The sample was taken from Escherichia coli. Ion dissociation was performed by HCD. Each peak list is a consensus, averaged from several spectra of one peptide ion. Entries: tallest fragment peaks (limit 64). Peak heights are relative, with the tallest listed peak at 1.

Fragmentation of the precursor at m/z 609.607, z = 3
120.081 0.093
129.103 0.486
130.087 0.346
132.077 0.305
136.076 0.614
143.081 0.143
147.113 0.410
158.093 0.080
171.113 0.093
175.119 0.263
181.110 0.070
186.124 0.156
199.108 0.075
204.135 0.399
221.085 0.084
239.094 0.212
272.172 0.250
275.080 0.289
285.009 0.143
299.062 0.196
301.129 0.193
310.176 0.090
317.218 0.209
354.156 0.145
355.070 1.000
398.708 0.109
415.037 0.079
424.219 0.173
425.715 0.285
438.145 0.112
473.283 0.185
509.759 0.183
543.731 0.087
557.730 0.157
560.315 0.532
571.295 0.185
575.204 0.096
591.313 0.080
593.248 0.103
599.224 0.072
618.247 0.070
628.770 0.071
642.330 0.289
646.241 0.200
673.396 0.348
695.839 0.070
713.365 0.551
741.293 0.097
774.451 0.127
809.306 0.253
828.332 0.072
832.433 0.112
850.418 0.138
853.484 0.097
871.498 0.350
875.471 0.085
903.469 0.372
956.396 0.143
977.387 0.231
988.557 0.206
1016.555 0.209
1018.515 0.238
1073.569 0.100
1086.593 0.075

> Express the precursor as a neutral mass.
Neutral mass: 1825.799 Da; formula: (m/z − 1.00728) × 3.

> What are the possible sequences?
{"NC(+57.02)YHAYPAHAAFGGYK": "99%"}

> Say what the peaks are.
120.081 = F immonium, 129.103 = y1-H2O, 130.087 = y1-NH3, 136.076 = Y immonium, 147.113 = y1, 275.080 = b2, 310.176 = y2, 424.219 = y4, 425.715 = y8 2+, 438.145 = b3, 509.759 = y10 2+, 557.730 = b9 2+, 571.295 = y5, 575.204 = b4, 593.248 = b10 2+, 618.247 = a5, 628.770 = b11 2+, 642.330 = y6, 646.241 = b5, 713.365 = y7, 809.306 = b6, 850.418 = y8, 977.387 = b8, 1018.515 = y10

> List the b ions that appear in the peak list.
b2, b3, b4, b5, b6, b8, b9, b10 and b11.

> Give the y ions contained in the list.
y1, y2, y4, y5, y6, y7, y8 and y10.

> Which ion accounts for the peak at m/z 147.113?
m/z 147.113 is labelled y1, which refers to the last residue (K), charge 1+.

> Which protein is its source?
Aldehyde dehydrogenase B (aldB, P37685), residues 463 to 478.